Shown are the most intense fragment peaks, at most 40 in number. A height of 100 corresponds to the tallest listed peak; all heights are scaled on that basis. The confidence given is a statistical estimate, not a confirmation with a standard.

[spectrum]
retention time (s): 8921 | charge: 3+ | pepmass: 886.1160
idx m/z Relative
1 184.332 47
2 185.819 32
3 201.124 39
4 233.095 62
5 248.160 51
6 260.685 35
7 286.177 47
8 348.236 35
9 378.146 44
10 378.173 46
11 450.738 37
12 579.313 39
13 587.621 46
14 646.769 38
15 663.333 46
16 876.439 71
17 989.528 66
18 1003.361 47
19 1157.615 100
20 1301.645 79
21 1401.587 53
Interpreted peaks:
248.16,y2 +TK
663.33,y6
876.44,y8 +NV
989.53,y9 +I
1157.62,y11 +PA
579.31,y11++
Peptide: LYQM(ox)MEKGELLFPAINVNDSVTK (confidence 30%); else LYQMM(ox)EKGELLFPAINVNDSVTK (confidence 30%)

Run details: The sample is from Chlorobaculum tepidum TLS. Conditions of this sample: material: whole cell lysate; time: 40 hours post incubation. The protease here was trypsin. Dissociation method: HCD.